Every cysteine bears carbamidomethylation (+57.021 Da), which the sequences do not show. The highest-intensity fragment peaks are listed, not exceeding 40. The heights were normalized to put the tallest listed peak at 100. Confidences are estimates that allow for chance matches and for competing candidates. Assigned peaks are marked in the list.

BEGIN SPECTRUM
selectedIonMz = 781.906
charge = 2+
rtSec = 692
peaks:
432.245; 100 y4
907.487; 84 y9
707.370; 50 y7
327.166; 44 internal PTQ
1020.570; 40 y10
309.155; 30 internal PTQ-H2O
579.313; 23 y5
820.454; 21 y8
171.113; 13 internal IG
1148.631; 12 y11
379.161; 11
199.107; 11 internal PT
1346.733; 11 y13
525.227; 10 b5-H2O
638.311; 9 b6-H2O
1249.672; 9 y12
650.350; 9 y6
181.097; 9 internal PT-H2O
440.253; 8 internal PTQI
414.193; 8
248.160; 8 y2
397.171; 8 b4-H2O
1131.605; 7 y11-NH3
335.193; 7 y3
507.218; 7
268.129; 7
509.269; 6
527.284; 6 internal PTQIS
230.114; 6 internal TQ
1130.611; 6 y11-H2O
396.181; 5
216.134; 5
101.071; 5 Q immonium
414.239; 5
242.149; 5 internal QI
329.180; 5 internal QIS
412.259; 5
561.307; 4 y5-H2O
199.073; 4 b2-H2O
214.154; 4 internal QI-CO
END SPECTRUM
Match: ESPTQISIGAFPSTK, probability 99%
Chemical formula: C69H111N17O24
Monoisotopic mass: 1561.7988 Da
Matched intensity: 91%
Bonds covered: 12 of 14
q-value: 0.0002
Order not fixed by the main ion series: E1-S2, T14-K15

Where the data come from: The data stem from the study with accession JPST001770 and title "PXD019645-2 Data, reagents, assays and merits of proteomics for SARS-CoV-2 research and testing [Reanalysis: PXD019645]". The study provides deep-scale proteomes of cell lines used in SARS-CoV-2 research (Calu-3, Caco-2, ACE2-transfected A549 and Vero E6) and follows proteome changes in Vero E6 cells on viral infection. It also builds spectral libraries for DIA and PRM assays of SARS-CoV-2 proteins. Digestion enzyme: trypsin. Analysis was carried out on Orbitrap Fusion Lumos.